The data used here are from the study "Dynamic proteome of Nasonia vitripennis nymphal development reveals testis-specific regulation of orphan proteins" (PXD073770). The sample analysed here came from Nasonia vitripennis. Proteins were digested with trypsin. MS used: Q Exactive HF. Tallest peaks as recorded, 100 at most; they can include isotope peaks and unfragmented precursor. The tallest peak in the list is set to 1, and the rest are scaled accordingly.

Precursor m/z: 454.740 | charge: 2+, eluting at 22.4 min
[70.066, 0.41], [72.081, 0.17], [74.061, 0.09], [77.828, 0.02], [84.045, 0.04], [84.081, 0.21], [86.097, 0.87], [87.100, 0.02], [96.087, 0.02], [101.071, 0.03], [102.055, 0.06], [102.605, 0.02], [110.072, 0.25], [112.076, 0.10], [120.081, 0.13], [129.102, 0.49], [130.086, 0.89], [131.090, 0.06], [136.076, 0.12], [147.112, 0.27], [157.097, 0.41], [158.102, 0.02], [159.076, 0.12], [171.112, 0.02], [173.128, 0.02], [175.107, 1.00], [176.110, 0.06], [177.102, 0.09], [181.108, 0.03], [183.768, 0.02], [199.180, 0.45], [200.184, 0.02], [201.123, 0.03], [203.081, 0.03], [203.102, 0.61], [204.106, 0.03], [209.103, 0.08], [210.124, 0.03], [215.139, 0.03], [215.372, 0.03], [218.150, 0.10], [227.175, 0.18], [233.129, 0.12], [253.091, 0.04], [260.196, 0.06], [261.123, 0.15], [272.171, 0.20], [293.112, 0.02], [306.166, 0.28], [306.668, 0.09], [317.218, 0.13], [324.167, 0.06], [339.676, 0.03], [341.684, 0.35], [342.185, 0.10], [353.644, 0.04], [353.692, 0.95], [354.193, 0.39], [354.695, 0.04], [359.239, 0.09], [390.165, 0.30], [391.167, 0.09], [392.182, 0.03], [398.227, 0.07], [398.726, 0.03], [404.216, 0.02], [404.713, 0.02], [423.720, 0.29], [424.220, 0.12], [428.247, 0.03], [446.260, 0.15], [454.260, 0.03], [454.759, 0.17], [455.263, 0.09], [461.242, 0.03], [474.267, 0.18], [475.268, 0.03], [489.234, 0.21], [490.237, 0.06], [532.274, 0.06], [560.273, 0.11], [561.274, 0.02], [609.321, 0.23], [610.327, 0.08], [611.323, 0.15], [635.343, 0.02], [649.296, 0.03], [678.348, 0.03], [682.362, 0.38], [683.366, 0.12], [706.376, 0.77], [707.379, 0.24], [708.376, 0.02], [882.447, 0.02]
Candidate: TTPYEVAK
Assignment confidence: 0.99
Runners-up: none
Formula: C41H65N9O14; Share of listed intensity explained: 59%; Precursor neutral mass: 907.465 Da; Order not fixed by the main ion series: none
Fragment ions: 70.066 -> imm P; 72.081 -> imm V; 74.061 -> a1; 84.045 -> imm E-H2O; 84.081 -> imm K-NH3; 102.055 -> imm E; 129.102 -> y1-H2O; 130.086 -> y1-NH3; 131.090 -> y1-NH3 iso1; 136.076 -> imm Y; 147.112 -> y1; 171.112 -> int VA; 175.107 -> a2; 176.110 -> a2 iso1; 201.123 -> y2-NH3; 203.102 -> b2; 204.106 -> b2 iso1; 218.150 -> y2; 233.129 -> int PY-CO; 261.123 -> int PY; 293.112 -> int YE; 317.218 -> y3; 353.692 -> y6^2; 354.193 -> y6^2 iso1; 354.695 -> y6^2 iso2; 390.165 -> int PYE; 391.167 -> int PYE iso1; 392.182 -> int YEV; 404.216 -> y7^2; 428.247 -> y4-H2O; 446.260 -> y4; 489.234 -> int PYEV; 490.237 -> int PYEV iso1; 560.273 -> int PYEVA; 561.274 -> int PYEVA iso1; 609.321 -> y5; 610.327 -> y5 iso1; 706.376 -> y6; 707.379 -> y6 iso1; 708.376 -> y6 iso2
Looks chimeric with: LIAHDLAR (2+, m/z 454.77): 227.175 -> b2; 359.239 -> y3; 474.267 -> y4; 611.323 -> y5; 682.362 -> y6